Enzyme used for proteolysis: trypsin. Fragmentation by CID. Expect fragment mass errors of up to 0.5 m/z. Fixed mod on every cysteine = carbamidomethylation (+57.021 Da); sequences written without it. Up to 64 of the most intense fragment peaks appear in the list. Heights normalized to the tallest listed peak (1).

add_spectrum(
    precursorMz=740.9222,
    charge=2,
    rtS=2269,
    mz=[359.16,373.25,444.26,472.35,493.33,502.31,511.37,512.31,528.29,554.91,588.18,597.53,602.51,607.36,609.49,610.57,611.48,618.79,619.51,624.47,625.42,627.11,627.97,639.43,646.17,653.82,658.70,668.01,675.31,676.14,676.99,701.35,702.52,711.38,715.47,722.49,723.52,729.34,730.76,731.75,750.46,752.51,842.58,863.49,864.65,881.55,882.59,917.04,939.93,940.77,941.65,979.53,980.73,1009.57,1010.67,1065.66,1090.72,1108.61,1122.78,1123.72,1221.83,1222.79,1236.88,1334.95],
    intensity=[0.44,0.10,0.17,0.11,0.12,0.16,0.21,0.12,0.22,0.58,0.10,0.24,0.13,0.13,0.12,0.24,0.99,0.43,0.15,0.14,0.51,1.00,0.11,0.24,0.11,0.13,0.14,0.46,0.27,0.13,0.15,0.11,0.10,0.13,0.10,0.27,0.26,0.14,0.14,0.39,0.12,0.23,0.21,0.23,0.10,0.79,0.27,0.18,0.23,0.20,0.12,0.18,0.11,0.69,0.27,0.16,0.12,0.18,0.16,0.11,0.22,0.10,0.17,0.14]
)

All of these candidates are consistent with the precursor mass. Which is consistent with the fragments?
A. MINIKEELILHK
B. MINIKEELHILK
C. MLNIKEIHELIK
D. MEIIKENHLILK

Answer: C
A count of matched b and y ions gives 12 for A, 17 for B, 21 for C and 9 for D.

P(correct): 90%
Labelled peaks: 373.25 is y3, 502.31 is y4, 639.43 is y5, 752.51 is y6, 881.55 is y7, 1009.57 is y8, 1122.78 is y9, 1236.88 is y10, 618.79 is y10 2+, 359.16 is b3, 472.35 is b4, 729.34 is b6, 842.58 is b7, 979.53 is b8, 1108.61 is b9, 554.91 is b9 2+, 1221.83 is b10, 611.48 is b10 2+, 1334.95 is b11, 668.01 is b11 2+, 863.49 is y7-H2O, 711.38 is b6-H2O, 1090.72 is b9-H2O, 444.26 is a4, 731.75 is precursor-H2O 2+, 864.65 is y7-H2O iso1, 882.59 is y7 iso1, 1010.67 is y8 iso1, 1123.72 is y9 iso1, 1222.79 is b10 iso1